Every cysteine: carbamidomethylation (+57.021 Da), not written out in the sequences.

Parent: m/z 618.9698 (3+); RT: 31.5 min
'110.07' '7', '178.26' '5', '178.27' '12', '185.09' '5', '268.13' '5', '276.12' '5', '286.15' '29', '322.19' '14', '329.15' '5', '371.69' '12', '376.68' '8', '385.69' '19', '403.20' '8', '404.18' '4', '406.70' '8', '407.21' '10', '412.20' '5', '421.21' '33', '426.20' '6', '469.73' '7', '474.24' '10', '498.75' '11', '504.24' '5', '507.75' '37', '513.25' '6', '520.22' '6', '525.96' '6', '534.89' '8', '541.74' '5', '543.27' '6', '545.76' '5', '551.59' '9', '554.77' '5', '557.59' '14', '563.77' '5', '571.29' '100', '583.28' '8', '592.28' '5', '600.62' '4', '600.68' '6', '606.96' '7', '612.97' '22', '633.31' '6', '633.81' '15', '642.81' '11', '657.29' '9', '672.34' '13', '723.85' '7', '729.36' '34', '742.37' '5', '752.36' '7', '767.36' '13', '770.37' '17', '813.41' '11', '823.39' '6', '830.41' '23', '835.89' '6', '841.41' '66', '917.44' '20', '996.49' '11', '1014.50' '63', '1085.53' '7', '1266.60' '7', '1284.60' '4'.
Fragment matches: y4 at 403.20; y5 at 474.24; y6 at 571.29; y6(2+) at 286.15; y7 at 672.34; y8 at 729.36; y9 at 830.41; y10 at 917.44; y11 at 1014.50; y11(2+) at 507.75; y12 at 1085.53; y12(2+) at 543.27; y15(2+) at 723.85; y16(2+) at 767.36; y17(2+) at 835.89; y17(3+) at 557.59; b3 at 322.19; b6 at 633.31; b7 at 770.37; b7(2+) at 385.69; b8 at 841.41; b8(2+) at 421.21; b9(2+) at 469.73; b10(2+) at 513.25; b11(2+) at 563.77; b12(2+) at 592.28; b13 at 1284.60; b13(2+) at 642.81; y9-18(2+) at 406.70; y11-18 at 996.49; y11-18(2+) at 498.75; b7-18 at 752.36; b7-18(2+) at 376.68; b8-18 at 823.39; b8-18(2+) at 412.20; b10-18(2+) at 504.24; b11-18(2+) at 554.77; b12-18(2+) at 583.28; b13-18 at 1266.60; b13-18(2+) at 633.81; a7 at 742.37; a8 at 813.41; prec-18(3+) at 612.97; internal-PS at 185.09; imm. H at 110.07
Rank 1: LAHSHSHAPSTGTPAGGNR - 99%
Modifications: none | Theoretical neutral mass: 1853.8881 Da | Precursor mass error: -0.3 ppm | Bond coverage: 13 of 18 | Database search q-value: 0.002 | Protein: Ubiquitin ligase-binding protein BUL1 (BUL1, P48524) | Protein positions: 82-100 | Order not shown by the fragments: L1-A2, H5-S6, G16-R19

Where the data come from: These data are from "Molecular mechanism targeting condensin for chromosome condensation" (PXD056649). organism=Saccharomyces cerevisiae. Conditions of this sample: material: recombinant full-length Sgo1 with condensin holo-complex; treatment: BS3 crosslinking; extract: gel band, GluC then trypsin digest. Digestion was done with trypsin. Mass spectrometer used: Orbitrap Fusion Lumos.